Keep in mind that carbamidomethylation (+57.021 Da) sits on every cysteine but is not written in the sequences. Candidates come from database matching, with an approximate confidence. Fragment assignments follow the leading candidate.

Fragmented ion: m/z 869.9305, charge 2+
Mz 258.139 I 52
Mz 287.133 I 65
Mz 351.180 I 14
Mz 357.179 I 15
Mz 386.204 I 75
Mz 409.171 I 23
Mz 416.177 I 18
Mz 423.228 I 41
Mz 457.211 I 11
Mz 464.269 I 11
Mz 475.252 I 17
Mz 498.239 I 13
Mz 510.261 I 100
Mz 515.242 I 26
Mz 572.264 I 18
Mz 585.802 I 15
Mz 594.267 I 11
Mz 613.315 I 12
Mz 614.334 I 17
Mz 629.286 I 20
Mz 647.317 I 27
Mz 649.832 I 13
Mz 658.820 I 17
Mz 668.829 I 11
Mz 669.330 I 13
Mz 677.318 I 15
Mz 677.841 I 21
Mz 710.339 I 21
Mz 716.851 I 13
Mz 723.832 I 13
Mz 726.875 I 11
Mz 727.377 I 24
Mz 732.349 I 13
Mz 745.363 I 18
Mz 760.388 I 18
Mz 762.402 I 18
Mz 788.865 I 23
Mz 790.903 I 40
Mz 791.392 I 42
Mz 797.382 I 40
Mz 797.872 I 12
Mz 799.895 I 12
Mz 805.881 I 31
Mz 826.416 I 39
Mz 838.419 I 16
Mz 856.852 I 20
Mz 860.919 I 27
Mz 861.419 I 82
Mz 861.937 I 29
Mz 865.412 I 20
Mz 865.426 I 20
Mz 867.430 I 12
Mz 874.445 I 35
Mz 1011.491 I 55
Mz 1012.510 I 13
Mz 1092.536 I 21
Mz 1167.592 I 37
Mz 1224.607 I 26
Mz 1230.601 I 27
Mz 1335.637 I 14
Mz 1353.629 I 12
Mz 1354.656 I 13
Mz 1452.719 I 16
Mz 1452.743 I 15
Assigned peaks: y3 = 423.228 | y4 = 510.261 | y5 = 647.317 | y6 = 760.388 | y7 = 874.445 | y8 = 1011.491 | y10 = 1167.592 | y11 = 1224.607 | y12 = 1353.629 | y12++ = 677.318 | y13 = 1452.719 | y13++ = 726.875 | y14++ = 790.903 | y15++ = 826.416 | b3 = 287.133 | b4 = 386.204 | b5 = 515.242 | b6 = 572.264 | b7 = 629.286 | b9 = 865.412 | b11 = 1092.536 | b13++ = 658.820 | b14++ = 732.349 | y12-H2O = 1335.637 | y12-NH3++ = 668.829 | b8-H2O = 710.339 | b14-NH3++ = 723.832 | parent-H2O++ = 860.919 | parent-NH3++ = 861.419 | y12-NH3++ isotope = 669.330
First choice: SAQVEGGVHNLHSFEK
Estimated confidence: very strong, 99%
Mods: none
Formula: C75H115N23O25
Matched intensity: 58%
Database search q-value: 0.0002
Precursor neutral mass: 1737.846 Da
Termini: one end was not made by the enzyme

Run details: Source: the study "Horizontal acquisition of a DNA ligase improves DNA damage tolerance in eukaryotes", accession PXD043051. Taxon: Adineta vaga. Sample details: material: whole animal soluble protein extract. The peptides come from proteins digested with trypsin. MS/MS acquired on timsTOF Pro.